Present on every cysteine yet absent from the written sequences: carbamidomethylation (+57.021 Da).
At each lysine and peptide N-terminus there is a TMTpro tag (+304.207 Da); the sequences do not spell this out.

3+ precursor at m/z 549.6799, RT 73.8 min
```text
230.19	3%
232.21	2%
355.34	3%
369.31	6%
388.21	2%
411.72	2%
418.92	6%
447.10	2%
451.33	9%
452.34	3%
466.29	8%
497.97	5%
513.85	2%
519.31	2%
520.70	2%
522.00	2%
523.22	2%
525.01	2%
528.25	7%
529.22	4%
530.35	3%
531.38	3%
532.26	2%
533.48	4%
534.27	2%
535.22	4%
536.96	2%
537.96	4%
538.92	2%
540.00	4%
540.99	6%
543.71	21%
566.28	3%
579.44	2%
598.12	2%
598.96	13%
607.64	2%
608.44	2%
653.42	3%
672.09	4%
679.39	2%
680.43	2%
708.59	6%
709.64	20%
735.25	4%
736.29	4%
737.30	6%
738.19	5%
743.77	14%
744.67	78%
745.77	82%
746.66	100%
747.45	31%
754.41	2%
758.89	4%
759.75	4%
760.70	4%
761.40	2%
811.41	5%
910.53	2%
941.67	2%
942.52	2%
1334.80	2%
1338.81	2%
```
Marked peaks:
543.71 → precursor-H2O+++
709.64 → a1
598.96 → b6++
451.33 → y1
418.92 → b2++
497.97 → b4++
811.41 → y5
566.28 → y2
452.34 → y1 M+1
653.42 → y3
910.53 → y6
754.41 → y4
Candidate: KVGTSDK (0.99)
Chemical formula: C54[13C]21H130N12[15N]6O21 | Intensity explained: 17% | Bonds covered: 6 of 6 | Protein's organism: Homo sapiens | Precursor neutral mass: 1646.018 Da | Stretches of unproven order: none

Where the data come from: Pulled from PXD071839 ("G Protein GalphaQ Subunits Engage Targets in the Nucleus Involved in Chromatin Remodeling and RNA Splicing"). organism=Homo sapiens. The proteins had been digested by trypsin. For these measurements the instrument was Orbitrap Fusion and fragmentation was done by CID. Fragment masses are of low resolution, good to about 0.5 m/z.